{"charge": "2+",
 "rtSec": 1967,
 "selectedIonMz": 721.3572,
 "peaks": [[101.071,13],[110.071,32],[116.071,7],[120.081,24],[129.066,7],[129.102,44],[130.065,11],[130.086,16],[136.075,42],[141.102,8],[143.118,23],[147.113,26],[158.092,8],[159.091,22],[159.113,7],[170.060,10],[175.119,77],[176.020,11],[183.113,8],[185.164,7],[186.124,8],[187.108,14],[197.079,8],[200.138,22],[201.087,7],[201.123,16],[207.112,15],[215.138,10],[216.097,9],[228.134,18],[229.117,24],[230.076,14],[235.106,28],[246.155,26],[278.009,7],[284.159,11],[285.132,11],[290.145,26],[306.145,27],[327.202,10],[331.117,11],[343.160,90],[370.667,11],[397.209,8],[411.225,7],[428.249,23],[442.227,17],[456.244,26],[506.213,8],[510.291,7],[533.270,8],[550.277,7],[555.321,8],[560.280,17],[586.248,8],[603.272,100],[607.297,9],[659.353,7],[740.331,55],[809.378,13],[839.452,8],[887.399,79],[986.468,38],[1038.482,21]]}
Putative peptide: IDNLVFHPSEDR (confidence 99%)
PTMs: none
Matched intensity: 57%
Bonds covered: 8 of 11
Precursor neutral mass: 1440.700 Da
Residues whose order the peaks leave open: I1-D2, P8-E10
Ions assigned:
175.119 → y1
290.145 → y2
603.272 → y5
740.331 → y6
370.667 → y6++
887.399 → y7
986.468 → y8
550.277 → y9++
607.297 → y10++
229.117 → b2
343.160 → b3
456.244 → b4
158.092 → y1-NH3
586.248 → y5-NH3
201.123 → a2
428.249 → a4
200.138 → int NL-CO
228.134 → int NL
230.076 → int DN
285.132 → int FH
327.202 → int NLV
442.227 → int DNLV
110.071 → imm. H
120.081 → imm. F

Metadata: The biological source of the sample is Arabidopsis thaliana. Conditions of this sample: material: 7-day-old seedling lysate. The sample was digested using trypsin. Spectra were acquired on Q Exactive HF-X.